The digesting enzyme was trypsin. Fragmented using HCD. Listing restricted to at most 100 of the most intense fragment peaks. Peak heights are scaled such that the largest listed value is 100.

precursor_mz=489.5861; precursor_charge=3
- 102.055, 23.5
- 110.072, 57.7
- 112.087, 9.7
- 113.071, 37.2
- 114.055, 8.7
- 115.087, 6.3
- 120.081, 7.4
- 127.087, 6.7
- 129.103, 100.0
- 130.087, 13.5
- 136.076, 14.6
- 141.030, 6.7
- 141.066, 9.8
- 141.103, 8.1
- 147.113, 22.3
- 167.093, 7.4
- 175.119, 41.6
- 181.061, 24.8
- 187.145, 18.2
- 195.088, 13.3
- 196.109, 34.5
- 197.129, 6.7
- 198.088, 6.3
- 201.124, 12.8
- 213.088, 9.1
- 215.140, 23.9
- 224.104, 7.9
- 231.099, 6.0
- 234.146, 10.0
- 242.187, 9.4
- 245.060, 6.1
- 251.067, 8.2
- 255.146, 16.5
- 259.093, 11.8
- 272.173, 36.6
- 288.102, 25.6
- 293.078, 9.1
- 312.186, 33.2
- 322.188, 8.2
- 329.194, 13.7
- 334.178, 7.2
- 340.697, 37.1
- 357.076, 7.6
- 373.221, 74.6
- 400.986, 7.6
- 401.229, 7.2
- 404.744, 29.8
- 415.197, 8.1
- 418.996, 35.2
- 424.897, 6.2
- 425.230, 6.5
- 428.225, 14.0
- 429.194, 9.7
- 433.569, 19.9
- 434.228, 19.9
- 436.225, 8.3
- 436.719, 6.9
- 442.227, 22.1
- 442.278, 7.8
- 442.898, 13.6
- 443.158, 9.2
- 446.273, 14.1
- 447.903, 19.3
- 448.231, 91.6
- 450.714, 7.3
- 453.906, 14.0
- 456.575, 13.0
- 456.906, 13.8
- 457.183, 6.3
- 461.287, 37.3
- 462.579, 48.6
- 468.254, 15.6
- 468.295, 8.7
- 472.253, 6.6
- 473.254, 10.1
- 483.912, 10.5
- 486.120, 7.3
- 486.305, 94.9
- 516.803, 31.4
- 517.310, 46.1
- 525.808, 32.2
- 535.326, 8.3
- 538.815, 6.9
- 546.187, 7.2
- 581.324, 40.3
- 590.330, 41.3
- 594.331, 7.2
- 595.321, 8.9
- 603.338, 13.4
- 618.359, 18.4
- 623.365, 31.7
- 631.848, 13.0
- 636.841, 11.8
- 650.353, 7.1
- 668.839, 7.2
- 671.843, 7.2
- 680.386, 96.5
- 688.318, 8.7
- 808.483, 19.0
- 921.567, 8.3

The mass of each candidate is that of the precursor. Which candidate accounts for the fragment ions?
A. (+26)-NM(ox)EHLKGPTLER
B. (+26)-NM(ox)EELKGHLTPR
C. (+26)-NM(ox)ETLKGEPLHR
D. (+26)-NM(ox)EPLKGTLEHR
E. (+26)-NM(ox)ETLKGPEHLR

(+26)-NM(ox)EELKGHLTPR, labeled B. Match counts for b and y ions: 5 for A, 17 for B, 5 for C, 5 for D and 5 for E.

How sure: good
Peak labels:
102.055,imm. E
110.072,imm. H
112.087,imm. R-NH3
113.071,a(1)
141.066,b(1)
167.093,internal GH-CO
175.119,y(1)
187.145,internal LT-CO
195.088,internal GH
197.129,internal LT-H2O
215.140,internal LT
224.104,b(2)-CH4SO
231.099,internal EE-CO
242.187,internal LK
255.146,y(2)-NH3
259.093,internal EE
272.173,y(2)
288.102,b(2)
312.186,y(5)++
340.697,y(6)++
373.221,y(3)
404.744,y(7)++
442.898,y(11)+++
461.287,y(8)++
468.254,precursor-CH4SO+++
468.295,y(4)-H2O
483.912,precursor-NH3+++
486.305,y(4)
516.803,y(9)-H2O++
525.808,y(9)++
546.187,b(4)
581.324,y(10)-H2O++
590.330,y(10)++
623.365,y(5)
680.386,y(6)
808.483,y(7)
921.567,y(8)